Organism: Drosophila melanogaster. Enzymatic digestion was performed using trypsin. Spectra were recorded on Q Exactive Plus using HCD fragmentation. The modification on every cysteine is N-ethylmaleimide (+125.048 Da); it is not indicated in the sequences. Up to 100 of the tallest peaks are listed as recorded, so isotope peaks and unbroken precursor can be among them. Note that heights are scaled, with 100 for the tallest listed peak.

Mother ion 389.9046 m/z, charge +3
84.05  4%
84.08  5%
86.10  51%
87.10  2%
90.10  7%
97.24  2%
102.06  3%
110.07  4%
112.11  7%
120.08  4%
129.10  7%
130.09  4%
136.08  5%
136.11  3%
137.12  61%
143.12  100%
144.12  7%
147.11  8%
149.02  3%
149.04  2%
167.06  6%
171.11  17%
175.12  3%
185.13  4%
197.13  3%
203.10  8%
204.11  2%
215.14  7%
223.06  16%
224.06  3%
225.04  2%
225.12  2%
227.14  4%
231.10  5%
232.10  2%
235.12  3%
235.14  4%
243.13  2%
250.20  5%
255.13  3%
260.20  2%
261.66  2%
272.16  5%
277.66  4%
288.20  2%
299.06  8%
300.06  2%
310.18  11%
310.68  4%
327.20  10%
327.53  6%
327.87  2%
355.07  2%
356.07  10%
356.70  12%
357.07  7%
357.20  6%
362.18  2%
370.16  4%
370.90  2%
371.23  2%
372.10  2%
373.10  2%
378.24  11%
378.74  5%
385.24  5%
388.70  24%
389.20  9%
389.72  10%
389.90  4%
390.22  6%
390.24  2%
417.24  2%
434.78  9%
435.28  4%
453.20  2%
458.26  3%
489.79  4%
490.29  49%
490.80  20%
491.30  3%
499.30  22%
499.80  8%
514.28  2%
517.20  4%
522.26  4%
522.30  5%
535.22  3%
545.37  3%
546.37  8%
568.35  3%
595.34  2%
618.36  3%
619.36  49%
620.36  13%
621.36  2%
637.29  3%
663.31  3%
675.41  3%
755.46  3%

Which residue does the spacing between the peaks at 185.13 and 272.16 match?
They sit 87.03 apart, and that matches serine (S) (residue mass 87.03).

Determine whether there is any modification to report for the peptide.
Yes - a heavy SILAC label on K5 and a heavy SILAC label on R10.

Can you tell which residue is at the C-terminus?
R, arginine.

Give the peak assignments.
* 84.05 = Imm-E-H2O
* 86.10 = Imm-L/I
* 87.10 = Imm-L/I M+1
* 102.06 = Imm-E
* 110.07 = Imm-H
* 143.12 = a2
* 144.12 = a2 M+1
* 171.11 = b2
* 185.13 = y1
* 215.14 = int(IE-CO)
* 225.12 = int(IE-H2O)
* 235.12 = int(PH)
* 243.13 = int(IE)
* 250.20 = int(LK[+8.0142])
* 255.13 = y2-NH3
* 261.66 = y4^2
* 272.16 = y2
* 310.18 = y5^2
* 310.68 = y5^2 M+1
* 370.90 = y9^3
* 371.23 = int(K[+8.0142]PH)
* 378.24 = y6^2
* 378.74 = y6^2 M+1
* 385.24 = y3
* 389.90 = precursor^3
* 390.24 = precursor^3 M+1
* 434.78 = y7^2
* 435.28 = y7^2 M+1
* 490.29 = y8-H2O^2
* 490.80 = y8-H2O^2 M+1
* 491.30 = y8-H2O^2 M+2
* 499.30 = y8^2
* 499.80 = y8^2 M+1
* 522.30 = y4
* 619.36 = y5
* 620.36 = y5 M+1
* 621.36 = y5 M+2
* 755.46 = y6

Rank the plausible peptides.
GIELK[+8.0142]PHISR[+10.0083]
Estimated confidence: 0.99